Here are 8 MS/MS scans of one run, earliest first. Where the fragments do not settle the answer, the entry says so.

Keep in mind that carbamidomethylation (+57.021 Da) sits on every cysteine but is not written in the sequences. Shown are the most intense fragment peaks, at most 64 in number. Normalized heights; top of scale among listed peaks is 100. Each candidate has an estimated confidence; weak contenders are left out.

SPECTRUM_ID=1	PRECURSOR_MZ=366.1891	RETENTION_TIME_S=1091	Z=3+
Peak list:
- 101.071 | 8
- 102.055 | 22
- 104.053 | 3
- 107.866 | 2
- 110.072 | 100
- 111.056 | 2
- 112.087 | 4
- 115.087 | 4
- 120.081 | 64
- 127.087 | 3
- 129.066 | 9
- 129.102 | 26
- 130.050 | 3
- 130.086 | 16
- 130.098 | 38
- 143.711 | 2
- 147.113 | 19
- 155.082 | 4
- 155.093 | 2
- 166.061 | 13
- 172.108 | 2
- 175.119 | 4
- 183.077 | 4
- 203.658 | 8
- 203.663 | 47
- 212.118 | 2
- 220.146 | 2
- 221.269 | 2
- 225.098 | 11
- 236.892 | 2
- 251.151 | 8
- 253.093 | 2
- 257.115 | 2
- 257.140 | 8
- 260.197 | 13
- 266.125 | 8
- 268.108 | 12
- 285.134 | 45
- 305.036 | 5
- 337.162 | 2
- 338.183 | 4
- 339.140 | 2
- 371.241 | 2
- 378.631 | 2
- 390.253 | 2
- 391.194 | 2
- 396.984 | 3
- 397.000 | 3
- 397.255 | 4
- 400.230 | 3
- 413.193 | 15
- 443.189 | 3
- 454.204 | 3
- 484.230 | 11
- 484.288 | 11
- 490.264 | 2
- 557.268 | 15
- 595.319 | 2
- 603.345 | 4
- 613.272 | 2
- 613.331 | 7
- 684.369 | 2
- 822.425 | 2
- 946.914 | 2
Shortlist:
* FHQAESHLK	confident, 99%
Error: -0.6 ppm
Bonds covered: 7 of 8
Measured neutral mass: 1095.545 Da
Stretches of unproven order: F1-H2
Ions assigned: 101.071 imm. Q; 102.055 imm. E; 110.072 imm. H; 120.081 imm. F; 129.102 y1-H2O; 130.086 y1-NH3; 147.113 y1; 225.098 internal-SH; 251.151 internal-HL; 257.140 a2; 260.197 y2; 266.125 internal-HQ; 285.134 b2; 337.162 internal-HQA; 338.183 internal-SHL; 397.255 y3; 413.193 b3; 484.230 b4; 484.288 y4; 595.319 y5-H2O; 613.272 b5; 613.331 y5; 684.369 y6

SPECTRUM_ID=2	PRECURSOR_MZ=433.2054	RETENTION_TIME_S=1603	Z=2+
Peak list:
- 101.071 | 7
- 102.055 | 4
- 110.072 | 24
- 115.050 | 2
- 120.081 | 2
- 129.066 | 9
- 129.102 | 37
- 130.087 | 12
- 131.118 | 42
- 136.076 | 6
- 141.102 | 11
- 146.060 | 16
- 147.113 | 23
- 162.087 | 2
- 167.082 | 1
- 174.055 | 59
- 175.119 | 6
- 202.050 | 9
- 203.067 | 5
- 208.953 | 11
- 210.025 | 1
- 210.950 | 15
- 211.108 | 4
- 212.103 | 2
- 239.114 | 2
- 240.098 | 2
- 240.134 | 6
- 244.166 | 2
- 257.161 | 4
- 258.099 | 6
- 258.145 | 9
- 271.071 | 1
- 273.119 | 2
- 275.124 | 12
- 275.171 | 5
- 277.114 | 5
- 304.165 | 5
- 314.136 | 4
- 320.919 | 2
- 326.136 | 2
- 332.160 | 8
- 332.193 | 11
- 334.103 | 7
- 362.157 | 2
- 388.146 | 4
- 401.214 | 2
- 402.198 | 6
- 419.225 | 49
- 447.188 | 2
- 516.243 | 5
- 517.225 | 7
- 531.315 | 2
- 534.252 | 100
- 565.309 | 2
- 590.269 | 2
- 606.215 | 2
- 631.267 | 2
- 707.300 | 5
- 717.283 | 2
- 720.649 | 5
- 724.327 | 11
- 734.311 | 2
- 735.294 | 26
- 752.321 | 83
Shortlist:
* MAEDSGKK	possible, 45%
* LDGSM(ox)AQK	unlikely, 10%
The fragments do not clearly separate these candidates.
Measured neutral mass: 864.396 Da
Ions assigned, assuming the first: 102.055 imm. E; 129.102 y1-H2O; 130.087 y1-NH3; 147.113 y1

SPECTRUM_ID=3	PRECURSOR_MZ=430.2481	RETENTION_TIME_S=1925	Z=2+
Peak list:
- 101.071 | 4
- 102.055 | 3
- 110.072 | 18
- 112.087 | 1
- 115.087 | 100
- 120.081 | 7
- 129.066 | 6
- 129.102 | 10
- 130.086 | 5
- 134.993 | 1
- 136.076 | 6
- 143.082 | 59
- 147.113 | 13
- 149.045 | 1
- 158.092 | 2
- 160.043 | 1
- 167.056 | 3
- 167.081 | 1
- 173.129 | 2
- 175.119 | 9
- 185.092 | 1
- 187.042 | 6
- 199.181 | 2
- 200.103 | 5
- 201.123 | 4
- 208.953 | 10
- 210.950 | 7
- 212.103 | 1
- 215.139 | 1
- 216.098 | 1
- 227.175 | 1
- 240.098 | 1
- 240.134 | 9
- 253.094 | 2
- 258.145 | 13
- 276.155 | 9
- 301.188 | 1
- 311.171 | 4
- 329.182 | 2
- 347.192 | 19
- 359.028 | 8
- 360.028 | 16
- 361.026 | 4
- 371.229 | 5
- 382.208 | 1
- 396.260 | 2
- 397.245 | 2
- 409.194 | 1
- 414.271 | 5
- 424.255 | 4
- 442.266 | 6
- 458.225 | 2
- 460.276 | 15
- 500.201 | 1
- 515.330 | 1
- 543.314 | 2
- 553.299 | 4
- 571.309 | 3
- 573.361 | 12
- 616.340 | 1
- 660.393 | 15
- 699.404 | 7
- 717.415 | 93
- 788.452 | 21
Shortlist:
* AAGSLLAEK	confident, 99%
Error: +0.7 ppm
Bonds covered: 8 of 8
Measured neutral mass: 858.482 Da
Stretches of unproven order: none
Ions assigned: 101.071 internal-AG-CO; 102.055 imm. E; 115.087 a2; 129.066 internal-AG; 129.102 y1-H2O; 130.086 y1-NH3; 143.082 b2; 147.113 y1; 173.129 internal-SL-CO; 199.181 internal-LL-CO; 200.103 b3; 201.123 internal-SL; 216.098 internal-AGS; 227.175 internal-LL; 258.145 y2-H2O; 276.155 y2; 329.182 y3-H2O; 347.192 y3; 371.229 internal-GSLL; 382.208 b5-H2O; 442.266 y4-H2O; 460.276 y4; 573.361 y5; 660.393 y6; 699.404 y7-H2O; 717.415 y7; 788.452 y8

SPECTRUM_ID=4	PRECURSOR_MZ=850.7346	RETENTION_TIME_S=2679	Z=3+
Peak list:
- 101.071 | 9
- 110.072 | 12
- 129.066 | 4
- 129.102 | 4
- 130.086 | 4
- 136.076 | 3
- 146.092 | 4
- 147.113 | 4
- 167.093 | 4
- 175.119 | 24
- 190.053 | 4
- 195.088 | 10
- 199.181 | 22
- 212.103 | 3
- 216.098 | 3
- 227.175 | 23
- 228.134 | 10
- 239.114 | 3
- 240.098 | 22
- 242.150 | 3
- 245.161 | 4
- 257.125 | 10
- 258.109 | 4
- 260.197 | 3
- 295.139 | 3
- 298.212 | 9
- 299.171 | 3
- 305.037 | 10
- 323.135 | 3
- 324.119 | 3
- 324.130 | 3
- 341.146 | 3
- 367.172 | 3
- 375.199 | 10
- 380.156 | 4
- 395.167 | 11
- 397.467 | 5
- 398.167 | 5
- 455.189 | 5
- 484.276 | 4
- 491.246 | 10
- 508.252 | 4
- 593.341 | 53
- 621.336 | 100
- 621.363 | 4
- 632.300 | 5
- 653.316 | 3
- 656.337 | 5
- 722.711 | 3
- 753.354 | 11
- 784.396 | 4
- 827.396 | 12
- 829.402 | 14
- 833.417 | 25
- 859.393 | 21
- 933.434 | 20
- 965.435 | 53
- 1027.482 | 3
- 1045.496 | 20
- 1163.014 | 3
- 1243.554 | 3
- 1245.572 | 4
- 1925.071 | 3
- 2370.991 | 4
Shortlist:
* LLAEGHPDPDAELQRM(ox)EQEAER	probable, 90%
Error: +0.1 ppm
Bonds covered: 10 of 21
Measured neutral mass: 2549.182 Da
Stretches of unproven order: E4-G5, P7-D8, P9-D10, A11-E12, L13-E17, Q18-E19, A20-E21
Ions assigned: 101.071 imm. Q; 110.072 imm. H; 167.093 internal-GH-CO; 175.119 y1; 195.088 internal-GH; 199.181 a2; 227.175 b2; 240.098 internal-EQ-H2O; 242.150 internal-LQ; 258.109 internal-EQ; 298.212 b3; 324.130 internal-EGH; 375.199 y3; 395.167 internal-AEGH; 484.276 b5; 593.341 a6; 621.336 b6; 632.300 y5; 653.316 y10++; 753.354 y12++; 827.396 y14-CH4SO++; 829.402 prec-CH4SO+++; 833.417 b8; 859.393 y14++; 933.434 y16-CH4SO++; 965.435 y16++; 1027.482 b10-H2O; 1045.496 b10; 1245.572 b12

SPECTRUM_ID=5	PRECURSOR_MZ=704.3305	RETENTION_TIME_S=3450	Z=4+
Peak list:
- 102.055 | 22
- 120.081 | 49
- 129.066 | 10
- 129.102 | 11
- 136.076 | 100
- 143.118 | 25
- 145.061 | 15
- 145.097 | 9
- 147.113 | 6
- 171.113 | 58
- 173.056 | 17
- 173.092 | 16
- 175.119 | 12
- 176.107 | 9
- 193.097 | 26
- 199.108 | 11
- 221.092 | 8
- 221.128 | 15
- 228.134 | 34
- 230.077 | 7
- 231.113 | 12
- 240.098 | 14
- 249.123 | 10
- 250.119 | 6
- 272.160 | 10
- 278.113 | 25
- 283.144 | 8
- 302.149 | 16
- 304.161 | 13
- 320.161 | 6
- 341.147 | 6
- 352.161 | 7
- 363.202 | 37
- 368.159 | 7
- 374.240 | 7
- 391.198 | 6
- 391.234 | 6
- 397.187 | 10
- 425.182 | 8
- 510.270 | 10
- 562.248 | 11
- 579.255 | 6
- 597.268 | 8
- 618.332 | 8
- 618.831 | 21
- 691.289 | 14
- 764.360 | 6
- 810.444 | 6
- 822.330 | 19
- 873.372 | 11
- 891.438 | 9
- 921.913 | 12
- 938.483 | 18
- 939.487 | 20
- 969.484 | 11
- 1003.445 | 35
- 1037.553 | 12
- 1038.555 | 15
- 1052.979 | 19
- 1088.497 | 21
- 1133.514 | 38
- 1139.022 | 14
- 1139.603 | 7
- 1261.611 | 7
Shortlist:
* LGGYFTAVYADEHEKPTLMEEEER	confident, 99%
Error: +2.7 ppm
Bonds covered: 16 of 23
Measured neutral mass: 2813.293 Da
Stretches of unproven order: L1-G2, A10-E12, H13-E14, P16-L18
Ions assigned: 102.055 imm. E; 120.081 imm. F; 136.076 imm. Y; 143.118 a2; 145.097 internal-TA-CO; 171.113 b2; 173.092 internal-TA; 175.119 y1; 193.097 internal-GY-CO; 199.108 internal-PT; 221.092 internal-GY; 221.128 internal-FT-CO; 228.134 b3; 231.113 internal-FT-H2O; 249.123 internal-FT; 272.160 internal-TAV; 278.113 internal-GGY; 302.149 internal-FTA-H2O; 304.161 y2; 320.161 internal-FTA; 363.202 a4; 368.159 internal-GYF; 391.198 b4; 425.182 internal-GGYF; 562.248 y4; 691.289 y5; 764.360 y12++; 822.330 y6; 921.913 y15++; 1003.445 y16++; 1052.979 y17++; 1088.497 y18++; 1133.514 y9; 1139.022 y19++; 1261.611 y10

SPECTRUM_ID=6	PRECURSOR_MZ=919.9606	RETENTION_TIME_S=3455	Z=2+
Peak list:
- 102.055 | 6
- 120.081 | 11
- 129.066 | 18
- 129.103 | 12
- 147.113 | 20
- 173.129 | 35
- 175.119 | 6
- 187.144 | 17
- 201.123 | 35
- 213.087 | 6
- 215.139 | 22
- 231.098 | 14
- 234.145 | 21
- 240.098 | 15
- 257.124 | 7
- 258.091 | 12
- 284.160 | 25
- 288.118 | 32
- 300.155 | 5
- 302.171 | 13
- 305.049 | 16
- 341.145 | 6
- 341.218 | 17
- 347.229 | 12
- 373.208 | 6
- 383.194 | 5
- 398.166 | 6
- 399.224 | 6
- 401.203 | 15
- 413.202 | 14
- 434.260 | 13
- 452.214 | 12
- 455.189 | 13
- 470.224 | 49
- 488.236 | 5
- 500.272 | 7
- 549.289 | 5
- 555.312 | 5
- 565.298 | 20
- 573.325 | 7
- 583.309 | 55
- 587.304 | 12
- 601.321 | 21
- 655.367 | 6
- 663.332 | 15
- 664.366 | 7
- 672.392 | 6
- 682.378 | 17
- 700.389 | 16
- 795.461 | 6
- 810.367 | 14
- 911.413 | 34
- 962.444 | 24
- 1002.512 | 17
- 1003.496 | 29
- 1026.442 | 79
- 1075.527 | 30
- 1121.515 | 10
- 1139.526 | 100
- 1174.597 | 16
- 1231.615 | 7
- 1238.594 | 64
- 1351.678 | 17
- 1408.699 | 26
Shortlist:
* SLTEGLVLDTM(ox)NDSLSK	confident, 99%
Error: +4.7 ppm
Bonds covered: 15 of 16
Measured neutral mass: 1837.907 Da
Stretches of unproven order: S1-L2
Ions assigned: 102.055 imm. E; 129.103 y1-H2O; 147.113 y1; 173.129 a2; 187.144 internal-LT-CO; 201.123 b2; 213.087 internal-TE-H2O; 215.139 internal-LT; 231.098 internal-TE; 234.145 y2; 284.160 b3-H2O; 288.118 internal-TEG; 300.155 internal-EGL; 302.171 b3; 347.229 y3; 399.224 internal-EGLV; 401.203 internal-LTEG; 413.202 b4-H2O; 434.260 y4; 470.224 b5-H2O; 488.236 b5; 549.289 y5; 573.325 a6; 583.309 b6-H2O; 601.321 b6; 663.332 y6; 672.392 a7; 682.378 b7-H2O; 700.389 b7; 795.461 b8-H2O; 810.367 y7; 911.413 y8; 962.444 y9-CH4SO; 1026.442 y9; 1075.527 y10-CH4SO; 1121.515 y10-H2O; 1139.526 y10; 1174.597 y11-CH4SO; 1238.594 y11; 1351.678 y12; 1408.699 y13

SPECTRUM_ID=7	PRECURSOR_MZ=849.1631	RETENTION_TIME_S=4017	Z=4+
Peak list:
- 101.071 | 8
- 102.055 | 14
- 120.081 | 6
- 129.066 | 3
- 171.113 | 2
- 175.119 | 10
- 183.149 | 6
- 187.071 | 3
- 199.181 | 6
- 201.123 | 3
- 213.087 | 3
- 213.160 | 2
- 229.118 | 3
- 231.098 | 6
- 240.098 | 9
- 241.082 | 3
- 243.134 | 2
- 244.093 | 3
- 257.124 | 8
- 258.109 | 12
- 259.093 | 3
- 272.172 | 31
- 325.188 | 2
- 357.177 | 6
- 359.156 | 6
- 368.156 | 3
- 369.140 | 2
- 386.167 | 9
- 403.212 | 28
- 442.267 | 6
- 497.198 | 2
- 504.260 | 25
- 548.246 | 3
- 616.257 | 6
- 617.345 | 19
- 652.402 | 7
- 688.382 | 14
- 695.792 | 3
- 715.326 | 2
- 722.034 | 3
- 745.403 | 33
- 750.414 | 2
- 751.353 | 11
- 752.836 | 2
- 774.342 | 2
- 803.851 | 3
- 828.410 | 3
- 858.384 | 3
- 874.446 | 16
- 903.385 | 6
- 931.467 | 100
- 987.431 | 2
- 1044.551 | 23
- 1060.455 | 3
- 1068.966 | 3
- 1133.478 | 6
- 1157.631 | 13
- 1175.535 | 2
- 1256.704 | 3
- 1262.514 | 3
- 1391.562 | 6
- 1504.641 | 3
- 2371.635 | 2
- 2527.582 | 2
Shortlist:
* QPTTHPEETEEELTEQQEVLLGEGALTMPR at M+1	probable, 85%
Bonds covered: 12 of 29
Measured neutral mass: 3392.623 Da (M+1 peak)
Stretches of unproven order: Q1-E18
Ions assigned: 101.071 a1; 102.055 imm. E; 129.066 internal-GA; 171.113 internal-LG; 175.119 y1; 187.071 internal-GE; 201.123 internal-EV-CO; 213.087 internal-ET-H2O; 213.160 internal-VL; 229.118 internal-EV; 231.098 internal-ET; 240.098 internal-EQ-H2O; 241.082 internal-EE-H2O; 243.134 internal-EL; 244.093 internal-GEG; 257.124 internal-QQ; 258.109 internal-EQ; 259.093 internal-EE; 272.172 y2; 357.177 internal-QEV; 359.156 internal-TEQ; 368.156 internal-EQQ-H2O; 386.167 internal-EQQ; 403.212 y3; 504.260 y4; 548.246 b5-NH3; 617.345 y5; 688.382 y6; 695.792 b12-H2O++; 745.403 y7; 774.342 b7-NH3; 874.446 y8; 903.385 b8-NH3; 931.467 y9; 1044.551 y10; 1060.455 b18-NH3++; 1068.966 b18++; 1133.478 b10-NH3; 1157.631 y11; 1256.704 y12; 1262.514 b11-NH3; 1391.562 b12-NH3; 1504.641 b13-NH3

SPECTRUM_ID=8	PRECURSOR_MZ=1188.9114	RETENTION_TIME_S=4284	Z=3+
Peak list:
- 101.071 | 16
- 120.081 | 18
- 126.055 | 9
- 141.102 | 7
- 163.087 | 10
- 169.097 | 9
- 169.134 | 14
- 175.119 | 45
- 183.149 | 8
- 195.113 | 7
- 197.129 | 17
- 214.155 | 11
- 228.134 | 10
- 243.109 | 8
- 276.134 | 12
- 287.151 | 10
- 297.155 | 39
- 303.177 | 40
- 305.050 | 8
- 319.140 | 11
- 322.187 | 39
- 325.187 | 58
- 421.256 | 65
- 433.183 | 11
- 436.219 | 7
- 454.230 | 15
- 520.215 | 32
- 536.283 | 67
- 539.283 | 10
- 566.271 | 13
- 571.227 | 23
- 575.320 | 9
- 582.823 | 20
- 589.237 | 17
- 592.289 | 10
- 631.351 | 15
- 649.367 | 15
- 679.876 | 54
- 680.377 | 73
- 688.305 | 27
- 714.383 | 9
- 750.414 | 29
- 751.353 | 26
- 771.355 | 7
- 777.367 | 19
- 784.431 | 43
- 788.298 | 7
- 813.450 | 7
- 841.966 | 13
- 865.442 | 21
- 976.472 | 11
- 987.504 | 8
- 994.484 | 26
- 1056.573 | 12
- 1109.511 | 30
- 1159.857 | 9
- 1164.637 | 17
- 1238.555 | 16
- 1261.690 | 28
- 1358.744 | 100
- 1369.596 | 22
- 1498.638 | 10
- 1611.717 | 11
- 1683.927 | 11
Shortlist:
* (carb)-FQNSSVEDDDDVVFIEPVQPPPPSVPVVADQR	probable, 90%
Error: +1.9 ppm
Bonds covered: 10 of 31
Measured neutral mass: 3563.712 Da
Stretches of unproven order: F1-Q2, S5-E16, P17-Q19, P22-V25, P26-D30
Ions assigned: 101.071 imm. Q; 120.081 imm. F; 163.087 a1; 175.119 y1; 303.177 y2; 319.140 b2; 325.187 internal-PVQ; 433.183 b3; 454.230 internal-EPVQ; 520.215 b4; 575.320 internal-PPPPSV; 582.823 y11++; 589.237 b5-H2O; 631.351 y12++; 679.876 y13++; 680.377 y13++ 13C; 688.305 b6-H2O; 784.431 y7; 841.966 y16++; 1164.637 y11; 1261.690 y12; 1358.744 y13

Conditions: Sample source (organism): Homo sapiens. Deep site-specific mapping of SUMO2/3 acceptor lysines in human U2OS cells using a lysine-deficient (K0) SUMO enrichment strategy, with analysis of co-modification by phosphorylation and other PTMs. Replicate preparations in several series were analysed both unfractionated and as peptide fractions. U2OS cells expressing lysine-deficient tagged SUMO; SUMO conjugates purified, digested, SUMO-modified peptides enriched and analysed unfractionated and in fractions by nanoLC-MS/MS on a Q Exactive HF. Conditions of this sample: strain: U2OS; material: cells; method: Q Exactive HF; fraction: F1. Proteins were subjected to digestion with trypsin. Fragmentation technique: HCD.